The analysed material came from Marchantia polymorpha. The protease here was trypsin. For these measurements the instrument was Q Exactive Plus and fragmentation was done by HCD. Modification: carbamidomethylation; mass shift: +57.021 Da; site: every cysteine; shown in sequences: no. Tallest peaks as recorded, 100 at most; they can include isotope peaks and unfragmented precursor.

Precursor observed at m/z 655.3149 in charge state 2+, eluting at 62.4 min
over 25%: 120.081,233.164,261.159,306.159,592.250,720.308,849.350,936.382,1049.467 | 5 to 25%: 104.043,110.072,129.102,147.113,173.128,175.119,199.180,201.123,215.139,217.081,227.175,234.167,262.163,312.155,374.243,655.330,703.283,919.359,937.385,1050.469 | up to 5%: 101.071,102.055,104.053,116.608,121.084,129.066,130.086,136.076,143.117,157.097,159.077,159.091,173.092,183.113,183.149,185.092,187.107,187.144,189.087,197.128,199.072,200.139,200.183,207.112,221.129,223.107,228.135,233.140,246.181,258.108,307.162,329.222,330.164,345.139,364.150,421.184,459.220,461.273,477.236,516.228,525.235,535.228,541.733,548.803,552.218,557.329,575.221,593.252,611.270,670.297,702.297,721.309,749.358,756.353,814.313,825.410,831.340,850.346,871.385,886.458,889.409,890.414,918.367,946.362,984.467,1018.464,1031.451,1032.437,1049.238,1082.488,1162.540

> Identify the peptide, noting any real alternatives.
FLLSEQGNDMR
Estimated confidence: confident, 99%
Could also be: none

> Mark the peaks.
immonium Q at 101.07; immonium E at 102.06; immonium M at 104.05; immonium F at 120.08; immonium F M+1 at 121.08; LS-CO internal at 173.13; y1 at 175.12; LS-H2O internal at 183.11; SE-CO internal at 189.09; SE-H2O internal at 199.07; LL-CO internal at 199.18; LL-CO internal M+1 at 200.18; LS internal at 201.12; SE internal at 217.08; LL internal at 227.18; a2 at 233.16; a2 M+1 at 234.17; EQ internal at 258.11; b2 at 261.16; b2 M+1 at 262.16; y2 at 306.16; y2 M+1 at 307.16; LSE-H2O internal at 312.16; LSE internal at 330.16; SEQ internal at 345.14; b3 at 374.24; y3 at 421.18; b4 at 461.27; y9-H2O++ at 516.23; y9++ at 525.24; y4 at 535.23; y5-NH3 at 575.22; y5 at 592.25; y5 M+1 at 593.25; y6-H2O at 702.30; y6-NH3 at 703.28; y6 at 720.31; y6 M+1 at 721.31; y7-H2O at 831.34; y7 at 849.35; y7 M+1 at 850.35; y8-H2O at 918.37; y8-NH3 at 919.36; y8 at 936.38; y8 M+1 at 937.39; y9-H2O at 1031.45; y9-NH3 at 1032.44; y9 at 1049.47; y9 M+1 at 1050.47; y10 at 1162.54